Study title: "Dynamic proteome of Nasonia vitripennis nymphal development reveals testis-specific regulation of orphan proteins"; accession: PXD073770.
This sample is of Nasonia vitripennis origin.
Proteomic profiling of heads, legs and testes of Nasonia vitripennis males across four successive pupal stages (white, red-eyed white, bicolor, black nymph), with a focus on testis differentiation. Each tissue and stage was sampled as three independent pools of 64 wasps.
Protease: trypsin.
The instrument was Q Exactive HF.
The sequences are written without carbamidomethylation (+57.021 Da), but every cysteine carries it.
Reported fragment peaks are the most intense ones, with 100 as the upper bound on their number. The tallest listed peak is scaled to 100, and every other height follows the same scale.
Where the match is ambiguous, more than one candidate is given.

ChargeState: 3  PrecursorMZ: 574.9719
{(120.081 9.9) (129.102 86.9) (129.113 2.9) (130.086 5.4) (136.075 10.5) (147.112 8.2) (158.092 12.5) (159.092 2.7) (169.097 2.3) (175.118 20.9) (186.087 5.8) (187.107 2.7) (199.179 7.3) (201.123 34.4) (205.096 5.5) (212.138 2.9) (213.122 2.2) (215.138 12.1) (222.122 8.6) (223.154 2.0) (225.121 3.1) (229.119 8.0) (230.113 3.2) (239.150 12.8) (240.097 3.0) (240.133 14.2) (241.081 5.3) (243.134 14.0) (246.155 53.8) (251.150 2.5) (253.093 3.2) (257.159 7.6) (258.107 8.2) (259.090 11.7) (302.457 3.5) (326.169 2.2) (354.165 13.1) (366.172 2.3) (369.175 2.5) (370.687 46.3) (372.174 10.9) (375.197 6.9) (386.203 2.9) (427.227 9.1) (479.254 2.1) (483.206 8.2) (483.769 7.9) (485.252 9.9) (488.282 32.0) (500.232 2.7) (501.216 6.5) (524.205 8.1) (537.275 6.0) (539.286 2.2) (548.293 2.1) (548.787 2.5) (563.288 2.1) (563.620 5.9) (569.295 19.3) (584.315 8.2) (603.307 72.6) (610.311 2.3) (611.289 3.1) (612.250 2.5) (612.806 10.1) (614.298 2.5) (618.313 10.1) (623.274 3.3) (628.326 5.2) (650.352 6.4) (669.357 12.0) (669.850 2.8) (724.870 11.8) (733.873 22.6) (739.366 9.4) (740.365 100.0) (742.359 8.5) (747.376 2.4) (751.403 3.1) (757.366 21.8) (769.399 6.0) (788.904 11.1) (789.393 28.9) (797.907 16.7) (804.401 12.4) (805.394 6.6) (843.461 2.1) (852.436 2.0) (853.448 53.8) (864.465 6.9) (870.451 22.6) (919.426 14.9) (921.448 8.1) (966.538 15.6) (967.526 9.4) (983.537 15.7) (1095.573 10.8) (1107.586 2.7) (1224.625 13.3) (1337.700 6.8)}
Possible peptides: {"KQELEEILHDLEAR": "99%"}
Modified residues: none | Theoretical neutral mass: 1721.8948 Da | Bond coverage: 13 of 13 | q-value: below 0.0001 | Observed mass: 1721.894 Da | Residues the ladder does not order: none
Fragment assignments: {"y6": 740.37, "y5": 603.31, "y2": 246.16, "y7": 853.45, "y6(2+)": 370.69, "internal DL-CO": 201.12, "y4": 488.28, "y13-NH3(2+)": 789.39, "y12(2+)": 733.87, "b7": 870.45, "b6": 757.37, "y1": 175.12, "precursor-NH3(3+)": 569.30, "y13(2+)": 797.91, "b8": 983.54, "y8": 966.54, "b2-NH3": 240.13, "internal EL": 243.13, "y10": 1224.63, "internal ELE-H2O": 354.17, "b2-H2O": 239.15, "y1-NH3": 158.09, "internal EL-CO": 215.14, "y11(2+)": 669.36, "y12-H2O(2+)": 724.87, "internal EE": 259.09, "y13-H2O(2+)": 788.90, "internal ELE": 372.17, "y9": 1095.57, "y10(2+)": 612.81, "b10(2+)": 618.31, "b2-H2O(2+)": 120.08, "b12(2+)": 739.37, "y7(2+)": 427.23, "internal QE": 258.11, "internal DL": 229.12, "y8(2+)": 483.77, "b2": 257.16, "y3": 375.20, "y11": 1337.70, "internal ELEE": 501.22, "internal EE-H2O": 241.08, "b5": 628.33, "internal HD": 253.09, "internal QE-CO": 230.11, "internal EL-H2O": 225.12, "internal QE-H2O": 240.10, "b3": 386.20, "imm(R)": 129.11, "internal QELE": 500.23, "internal LH": 251.15, "b3-NH3": 369.18, "b5-H2O": 610.31, "y9-H2O(2+)": 539.29, "y9(2+)": 548.29, "b7-H2O": 852.44, "internal LH-CO": 223.15}